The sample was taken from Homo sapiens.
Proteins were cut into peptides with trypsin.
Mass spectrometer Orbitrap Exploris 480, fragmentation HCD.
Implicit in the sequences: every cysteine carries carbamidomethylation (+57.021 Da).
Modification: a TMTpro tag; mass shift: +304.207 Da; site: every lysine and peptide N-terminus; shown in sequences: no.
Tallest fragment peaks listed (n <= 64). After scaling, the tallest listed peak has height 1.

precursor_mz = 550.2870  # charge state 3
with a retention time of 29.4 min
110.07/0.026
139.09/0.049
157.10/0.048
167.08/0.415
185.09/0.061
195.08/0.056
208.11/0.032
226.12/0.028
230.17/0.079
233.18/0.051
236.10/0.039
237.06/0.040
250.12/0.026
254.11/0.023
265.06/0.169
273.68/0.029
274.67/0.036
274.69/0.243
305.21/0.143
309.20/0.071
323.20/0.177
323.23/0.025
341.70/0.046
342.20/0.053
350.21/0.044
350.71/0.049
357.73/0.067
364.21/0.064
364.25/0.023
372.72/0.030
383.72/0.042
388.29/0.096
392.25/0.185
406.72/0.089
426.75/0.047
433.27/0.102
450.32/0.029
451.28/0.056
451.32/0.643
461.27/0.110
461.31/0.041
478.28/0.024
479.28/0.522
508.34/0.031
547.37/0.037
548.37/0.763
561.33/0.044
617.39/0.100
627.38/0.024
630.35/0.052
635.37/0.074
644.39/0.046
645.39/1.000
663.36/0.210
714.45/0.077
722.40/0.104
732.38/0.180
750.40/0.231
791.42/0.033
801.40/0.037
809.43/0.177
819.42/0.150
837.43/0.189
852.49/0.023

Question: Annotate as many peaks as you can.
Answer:
* 451.32 = y1
* 548.37 = y2
* 274.69 = y2^2+
* 406.72 = y4^2+
* 392.25 = b1
* 479.28 = b2
* 663.36 = b4
* 750.40 = b5
* 837.43 = b6
* 617.39 = y3-H3PO4
* 309.20 = y3-H3PO4^2+
* 714.45 = y4-H3PO4
* 357.73 = y4-H3PO4^2+
* 461.27 = b2-H2O
* 732.38 = b5-H2O
* 819.42 = b6-H2O
* 364.25 = a1
* 451.28 = a2
* 635.37 = a4
* 722.40 = a5
* 809.43 = a6
* 157.10 = SP-CO internal
* 167.08 = SP-H2O internal
* 185.09 = SP internal
* 237.06 = PS[+79.9663]-CO internal
* 265.06 = PS[+79.9663] internal
* 305.21 = intact tag

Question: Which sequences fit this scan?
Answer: SSPSSSPS[+79.9663]PK [99%]

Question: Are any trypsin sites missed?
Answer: None present.

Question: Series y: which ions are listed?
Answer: y1, y2 and y4.